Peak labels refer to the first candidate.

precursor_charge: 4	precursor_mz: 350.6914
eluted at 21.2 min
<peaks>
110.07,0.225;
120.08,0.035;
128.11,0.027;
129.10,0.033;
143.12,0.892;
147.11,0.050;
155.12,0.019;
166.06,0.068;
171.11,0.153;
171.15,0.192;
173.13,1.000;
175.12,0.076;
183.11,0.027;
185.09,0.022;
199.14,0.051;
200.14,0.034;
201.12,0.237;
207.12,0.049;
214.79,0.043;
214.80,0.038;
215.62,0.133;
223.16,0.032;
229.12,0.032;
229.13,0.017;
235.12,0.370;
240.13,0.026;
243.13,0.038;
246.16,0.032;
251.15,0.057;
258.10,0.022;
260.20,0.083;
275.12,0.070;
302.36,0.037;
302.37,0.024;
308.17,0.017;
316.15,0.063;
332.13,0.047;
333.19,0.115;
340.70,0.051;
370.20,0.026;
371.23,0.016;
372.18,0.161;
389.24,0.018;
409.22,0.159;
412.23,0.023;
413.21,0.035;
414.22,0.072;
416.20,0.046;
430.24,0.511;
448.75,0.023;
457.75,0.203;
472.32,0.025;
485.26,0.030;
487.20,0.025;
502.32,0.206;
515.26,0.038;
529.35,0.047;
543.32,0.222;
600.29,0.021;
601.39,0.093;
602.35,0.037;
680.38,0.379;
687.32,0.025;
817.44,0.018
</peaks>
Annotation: [(110.07, "imm H"), (143.12, "a2"), (171.11, "b2"), (173.13, "internal LS-CO"), (175.12, "y1"), (183.11, "internal LS-H2O"), (185.09, "internal PS"), (201.12, "internal LS"), (207.12, "internal PH-CO"), (215.62, "y4++"), (223.16, "internal HL-CO"), (229.12, "internal LD"), (229.13, "y2-NH3"), (235.12, "internal PH"), (240.13, "b3-H2O"), (246.16, "y2"), (251.15, "internal HL"), (275.12, "internal HH"), (316.15, "internal SLD"), (333.19, "y3"), (340.70, "y6++"), (371.23, "b4"), (372.18, "internal PHH"), (409.22, "y7++"), (412.23, "y4-H2O"), (413.21, "y4-NH3"), (430.24, "y4"), (448.75, "y8-H2O++"), (457.75, "y8++"), (485.26, "internal PHHL"), (487.20, "internal DPHH"), (515.26, "y9++"), (543.32, "y5"), (680.38, "y6"), (817.44, "y7")]
Call: GLSLDPHHLPSAR - confident, 99%
Formula: C61H98N20O18; Calculated monoisotopic mass: 1398.7368 Da; Backbone bonds with an ion: 10 of 12; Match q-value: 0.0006; Precursor neutral mass: 1398.736 Da

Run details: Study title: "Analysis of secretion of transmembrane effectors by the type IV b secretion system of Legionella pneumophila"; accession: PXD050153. Taxon: Legionella pneumophila. The protease used was trypsin. The fragmentation method was HCD, and the measurements were made on Q Exactive.